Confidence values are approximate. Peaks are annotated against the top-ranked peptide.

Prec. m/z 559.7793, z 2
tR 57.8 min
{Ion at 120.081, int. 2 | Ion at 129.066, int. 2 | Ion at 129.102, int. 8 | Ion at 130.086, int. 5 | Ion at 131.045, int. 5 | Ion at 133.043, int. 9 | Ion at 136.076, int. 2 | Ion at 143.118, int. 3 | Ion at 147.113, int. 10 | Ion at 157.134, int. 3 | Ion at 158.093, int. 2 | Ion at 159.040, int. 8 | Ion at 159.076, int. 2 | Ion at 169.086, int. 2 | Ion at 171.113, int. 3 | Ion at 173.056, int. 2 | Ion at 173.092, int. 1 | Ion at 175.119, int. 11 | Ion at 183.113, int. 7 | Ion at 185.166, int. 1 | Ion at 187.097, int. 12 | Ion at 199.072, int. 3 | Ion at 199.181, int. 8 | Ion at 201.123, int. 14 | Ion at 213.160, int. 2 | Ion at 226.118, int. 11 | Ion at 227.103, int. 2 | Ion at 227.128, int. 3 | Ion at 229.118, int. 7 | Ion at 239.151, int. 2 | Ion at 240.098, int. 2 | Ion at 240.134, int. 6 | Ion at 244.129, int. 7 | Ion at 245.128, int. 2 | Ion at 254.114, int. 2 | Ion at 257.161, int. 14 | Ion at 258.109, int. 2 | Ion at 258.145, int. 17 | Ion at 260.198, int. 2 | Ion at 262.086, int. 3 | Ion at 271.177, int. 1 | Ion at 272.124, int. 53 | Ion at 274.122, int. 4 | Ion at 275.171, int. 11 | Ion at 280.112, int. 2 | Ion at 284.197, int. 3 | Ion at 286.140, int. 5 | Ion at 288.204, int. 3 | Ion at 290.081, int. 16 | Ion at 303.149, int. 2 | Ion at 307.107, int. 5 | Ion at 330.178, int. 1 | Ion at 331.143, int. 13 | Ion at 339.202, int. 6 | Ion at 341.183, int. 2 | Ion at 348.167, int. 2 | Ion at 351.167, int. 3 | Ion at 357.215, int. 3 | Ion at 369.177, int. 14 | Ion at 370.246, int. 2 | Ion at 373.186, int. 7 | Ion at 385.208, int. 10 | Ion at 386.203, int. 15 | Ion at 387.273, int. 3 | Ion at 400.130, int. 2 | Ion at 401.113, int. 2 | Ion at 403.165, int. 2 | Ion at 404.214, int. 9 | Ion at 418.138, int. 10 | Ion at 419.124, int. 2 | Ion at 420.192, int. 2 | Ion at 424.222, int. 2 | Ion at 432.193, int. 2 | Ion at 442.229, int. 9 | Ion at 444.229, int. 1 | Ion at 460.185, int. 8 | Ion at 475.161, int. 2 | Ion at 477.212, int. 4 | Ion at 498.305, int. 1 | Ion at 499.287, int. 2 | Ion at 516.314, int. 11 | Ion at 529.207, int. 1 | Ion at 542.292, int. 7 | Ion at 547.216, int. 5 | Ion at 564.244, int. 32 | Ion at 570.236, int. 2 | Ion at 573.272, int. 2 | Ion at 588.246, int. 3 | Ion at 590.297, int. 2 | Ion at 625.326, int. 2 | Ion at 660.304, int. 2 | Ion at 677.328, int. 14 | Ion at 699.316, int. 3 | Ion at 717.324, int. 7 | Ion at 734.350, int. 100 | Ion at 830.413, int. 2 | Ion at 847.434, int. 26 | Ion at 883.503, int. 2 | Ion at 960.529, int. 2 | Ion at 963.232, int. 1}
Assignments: 129.102 y(1)-H2O; 130.086 y(1)-NH3; 131.045 a(1); 133.043 Imm-C(cam); 143.118 LG-CO internal; 147.113 y(1); 159.040 b(1); 171.113 LG internal; 240.098 EQ-H2O internal; 244.129 a(2); 254.114 b(2)-H2O; 257.161 y(2)-H2O; 258.109 EQ internal; 258.145 y(2)-NH3; 262.086 C[Carbamidomethyl]E-CO internal; 272.124 b(2); 274.122 LC[Carbamidomethyl] internal; 275.171 y(2); 284.197 LLG internal; 290.081 C[Carbamidomethyl]E internal; 331.143 GLC[Carbamidomethyl] internal; 357.215 a(3); 385.208 b(3); 386.203 y(3)-H2O; 400.130 C[Carbamidomethyl]EQ-H2O internal; 403.165 LC[Carbamidomethyl]E internal; 404.214 y(3); 418.138 C[Carbamidomethyl]EQ internal; 424.222 y(7)^2; 442.229 b(4); 444.229 LGLC[Carbamidomethyl] internal; 460.185 GLC[Carbamidomethyl]E internal; 547.216 y(4)-NH3; 564.244 y(4); 660.304 y(5)-NH3; 677.328 y(5); 717.324 y(6)-NH3; 734.350 y(6); 830.413 y(7)-NH3; 847.434 y(7)
Putative peptide: [Carbamyl]-DLLGLC[Carbamidomethyl]EQK, 99%
Modified residues: carbamylation on the N-terminus and carbamidomethylation on C6 | Elemental formula: C46H79N13O17S | Theoretical neutral mass: 1117.5438 Da | Mass error: +0.3 ppm | Backbone bonds with an ion: 8 of 8 | From protein: Exportin-1 (XPO1, O14980) | Species: Homo sapiens | Order not shown by the fragments: none

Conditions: Sample: Homo sapiens. The enzyme used for digestion was trypsin. Precursor fragmentation: HCD.